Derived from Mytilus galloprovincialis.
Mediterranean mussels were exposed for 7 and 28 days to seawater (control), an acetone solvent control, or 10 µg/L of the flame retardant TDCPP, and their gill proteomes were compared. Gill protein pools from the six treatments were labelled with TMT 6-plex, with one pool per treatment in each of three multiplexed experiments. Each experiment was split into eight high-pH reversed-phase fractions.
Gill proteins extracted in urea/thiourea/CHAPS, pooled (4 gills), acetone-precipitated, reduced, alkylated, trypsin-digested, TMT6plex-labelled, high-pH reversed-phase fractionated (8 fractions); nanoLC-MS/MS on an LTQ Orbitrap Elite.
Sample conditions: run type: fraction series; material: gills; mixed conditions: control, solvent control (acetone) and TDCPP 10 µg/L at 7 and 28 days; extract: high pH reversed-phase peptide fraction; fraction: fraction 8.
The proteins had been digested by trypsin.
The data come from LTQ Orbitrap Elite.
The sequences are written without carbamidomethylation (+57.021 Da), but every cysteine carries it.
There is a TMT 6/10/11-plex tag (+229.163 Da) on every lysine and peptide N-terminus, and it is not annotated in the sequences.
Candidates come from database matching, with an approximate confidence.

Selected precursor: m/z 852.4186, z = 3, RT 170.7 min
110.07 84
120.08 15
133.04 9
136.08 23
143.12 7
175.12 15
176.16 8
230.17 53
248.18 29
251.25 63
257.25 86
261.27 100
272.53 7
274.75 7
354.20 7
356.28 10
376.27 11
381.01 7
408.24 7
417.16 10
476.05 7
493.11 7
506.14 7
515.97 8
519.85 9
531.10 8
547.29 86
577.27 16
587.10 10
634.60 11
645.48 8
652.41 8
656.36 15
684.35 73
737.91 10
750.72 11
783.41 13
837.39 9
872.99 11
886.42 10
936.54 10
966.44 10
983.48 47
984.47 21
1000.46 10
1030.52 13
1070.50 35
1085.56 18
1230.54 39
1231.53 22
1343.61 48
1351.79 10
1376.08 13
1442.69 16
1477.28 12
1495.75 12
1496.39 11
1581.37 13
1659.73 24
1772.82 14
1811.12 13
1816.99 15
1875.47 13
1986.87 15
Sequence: STEHVLGCVLCSPGCFSLFR, probability 0.98
Calculated monoisotopic mass: 2554.2334 Da | Precursor mass error: +0.2 ppm | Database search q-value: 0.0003 | Measured neutral mass: 2554.234 Da | Residues whose order the peaks leave open: S1-E3, G7-C8, G14-F19
Ion assignments:
110.07 → immonium H
120.08 → immonium F
133.04 → immonium C(cam)
175.12 → y1
230.17 → cleaved tag
547.29 → b3
656.36 → a4
684.35 → b4
783.41 → b5
886.42 → y7
966.44 → y8-NH3
983.48 → y8
1070.50 → y9
1230.54 → y10
1343.61 → y11
1442.69 → y12
1659.73 → y14
1772.82 → y15